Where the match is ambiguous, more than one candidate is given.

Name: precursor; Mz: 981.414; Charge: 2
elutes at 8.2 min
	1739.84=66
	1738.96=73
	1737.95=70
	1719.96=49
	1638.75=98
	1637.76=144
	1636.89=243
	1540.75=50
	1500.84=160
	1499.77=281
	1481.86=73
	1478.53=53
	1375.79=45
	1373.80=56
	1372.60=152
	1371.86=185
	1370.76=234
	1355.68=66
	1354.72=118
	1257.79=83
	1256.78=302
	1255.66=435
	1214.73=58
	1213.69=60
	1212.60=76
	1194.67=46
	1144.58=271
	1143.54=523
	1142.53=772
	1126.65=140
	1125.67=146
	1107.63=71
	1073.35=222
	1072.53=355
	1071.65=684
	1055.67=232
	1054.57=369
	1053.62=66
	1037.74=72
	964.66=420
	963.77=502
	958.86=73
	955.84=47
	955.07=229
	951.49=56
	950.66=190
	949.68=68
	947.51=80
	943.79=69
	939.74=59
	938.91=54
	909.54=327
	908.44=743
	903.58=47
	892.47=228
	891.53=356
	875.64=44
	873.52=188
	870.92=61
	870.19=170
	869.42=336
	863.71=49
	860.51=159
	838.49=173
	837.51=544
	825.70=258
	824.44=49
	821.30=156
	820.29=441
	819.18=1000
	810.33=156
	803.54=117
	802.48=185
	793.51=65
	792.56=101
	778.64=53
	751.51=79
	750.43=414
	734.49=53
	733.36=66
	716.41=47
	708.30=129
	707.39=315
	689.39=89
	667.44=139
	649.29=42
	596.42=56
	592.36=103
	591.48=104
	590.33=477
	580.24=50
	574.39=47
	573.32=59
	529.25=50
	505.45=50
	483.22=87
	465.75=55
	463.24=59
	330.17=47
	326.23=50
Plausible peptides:
1) SHTHEDIAYASC[Carbamidomethyl]PAC[Carbamidomethyl]SR [99%]
Modifications: carbamidomethylation on C12 and carbamidomethylation on C15 | Elemental formula: C79H120N26O29S2 | Matched intensity: 70% | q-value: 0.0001 | Species: Trypanosoma brucei | Residues the ladder does not order: S1-H2, P13-A14, C15-R17
Explained peaks: 819.18 (y14(2+)); 1142.53 (y10); 908.44 (y8); 1071.65 (y9); 837.51 (y7); 1143.54 (y10 isotope); 590.33 (y5); 1255.66 (y11); 750.43 (y6); 1054.57 (b9); 891.53 (b8); 1072.53 (y9 isotope); 869.42 (y15(2+)); 909.54 (y8 isotope); 707.39 (b6); 1256.78 (y11 isotope); 1499.77 (y13); 1636.89 (y14); 1370.76 (y12); 1055.67 (b9 isotope); 892.47 (b8 isotope); 873.52 (b8-18); 1371.86 (y12 isotope); 802.48 (b7-18); 838.49 (y7 isotope); 1500.84 (y13 isotope); 860.51 (y15-18(2+)); 1372.60 (b12); 1125.67 (b10); 1637.76 (y14 isotope); 708.30 (b6 isotope); 1354.72 (b12-18); 803.54 (b7-18 isotope); 591.48 (y5 isotope); 792.56 (a7); 689.39 (b6-18); 751.51 (y6 isotope); 1212.60 (b11); 1481.86 (y13-18); 1738.96 (y15 isotope); 1107.63 (b10-18); 1737.95 (y15); 733.36 (y6-17); 1355.68 (b12-18 isotope); 1053.62 (y9-18); 1213.69 (b11 isotope); 463.24 (b4); 573.32 (y5-17); 1540.75 (b14); 326.23 (b3); 1719.96 (y15-18); 1194.67 (b11-18)

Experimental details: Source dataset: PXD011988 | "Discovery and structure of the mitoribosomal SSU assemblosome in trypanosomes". The sample was prepared from Trypanosoma brucei brucei TREU927. Reduction (TCEP), alkylation (iodoacetamide), Lys-C and trypsin digestion, Sep-Pak tC18 cleanup; LC-MS/MS on LTQ Orbitrap Elite, 120,000 resolution MS1, ion trap fragmentation. Protease: trypsin. Mass spectrometer used: LTQ Orbitrap Elite. Fragment m/z values are accurate only to about 0.5.